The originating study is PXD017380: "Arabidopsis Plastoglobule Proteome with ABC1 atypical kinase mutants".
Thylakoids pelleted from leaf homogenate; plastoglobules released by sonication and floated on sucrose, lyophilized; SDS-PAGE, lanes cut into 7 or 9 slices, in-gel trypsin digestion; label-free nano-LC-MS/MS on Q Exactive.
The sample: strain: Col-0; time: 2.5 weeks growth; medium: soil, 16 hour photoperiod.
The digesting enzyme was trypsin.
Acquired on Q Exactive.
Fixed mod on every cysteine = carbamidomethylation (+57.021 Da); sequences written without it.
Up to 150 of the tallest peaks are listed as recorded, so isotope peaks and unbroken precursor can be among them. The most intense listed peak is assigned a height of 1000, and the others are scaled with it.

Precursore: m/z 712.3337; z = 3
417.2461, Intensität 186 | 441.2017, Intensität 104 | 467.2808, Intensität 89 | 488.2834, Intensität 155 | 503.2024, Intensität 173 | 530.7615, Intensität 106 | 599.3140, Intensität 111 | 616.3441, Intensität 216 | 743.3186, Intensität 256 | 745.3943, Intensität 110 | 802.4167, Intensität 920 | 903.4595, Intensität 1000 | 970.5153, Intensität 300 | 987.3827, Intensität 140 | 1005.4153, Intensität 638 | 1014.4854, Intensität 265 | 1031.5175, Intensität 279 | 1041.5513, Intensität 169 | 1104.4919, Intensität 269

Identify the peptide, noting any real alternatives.
* FDHQNTFDVQTGEQALER 99%

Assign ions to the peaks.
903.4595 y8
802.4167 y7
1005.4153 b8
1031.5175 y9
1104.4919 b9
1014.4854 y9-NH3
743.3186 b6
616.3441 y5
417.2461 y3
503.2024 b8 2+
488.2834 y4
987.3827 b8-H2O
599.3140 y5-NH3
745.3943 y6

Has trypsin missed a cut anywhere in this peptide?
It has none.

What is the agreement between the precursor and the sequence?
With a calculated m/z of 712.3311, the error comes to +3.6 ppm.

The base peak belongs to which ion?
m/z 903.4595 is y8: the last 8 residues (TGEQALER), charge 1+.